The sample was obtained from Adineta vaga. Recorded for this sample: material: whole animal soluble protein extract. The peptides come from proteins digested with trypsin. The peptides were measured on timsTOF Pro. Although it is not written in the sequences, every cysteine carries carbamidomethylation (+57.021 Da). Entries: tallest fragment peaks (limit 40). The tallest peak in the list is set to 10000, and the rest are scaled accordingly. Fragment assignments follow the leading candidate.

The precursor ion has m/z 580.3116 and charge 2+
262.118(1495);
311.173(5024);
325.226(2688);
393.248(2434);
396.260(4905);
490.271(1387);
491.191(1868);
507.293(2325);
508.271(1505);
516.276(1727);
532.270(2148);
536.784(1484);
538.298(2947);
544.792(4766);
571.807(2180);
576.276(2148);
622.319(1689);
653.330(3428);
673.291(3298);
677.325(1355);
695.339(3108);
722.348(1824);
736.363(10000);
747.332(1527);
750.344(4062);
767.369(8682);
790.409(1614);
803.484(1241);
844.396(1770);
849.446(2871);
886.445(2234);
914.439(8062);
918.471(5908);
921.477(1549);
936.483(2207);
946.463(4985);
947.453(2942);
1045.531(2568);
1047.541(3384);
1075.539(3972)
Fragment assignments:
393.248  y(3) +FVK
507.293  y(4) +N
622.319  y(5) +D
736.363  y(6) +N
849.446  y(7) +L
918.471  y(8) +S(-18.01)
516.276  y(9)^2 +I
544.792  y(10)^2 +G
311.173  b(4)
538.298  b(6) +LN
653.330  b(7) +D
767.369  b(8) +N
914.439  b(9) +F
490.271  y(4)-17
750.344  b(8)-17
886.445  a(9)
262.118  internal NF
491.191  internal NDNF
Leading candidate: AGIS(-18.01)LNDNFVK
Probability correct: 45%
Competing matches: AGLS(-18.01)LNDNFVK (45%)
Leucine and isoleucine cannot be told apart here.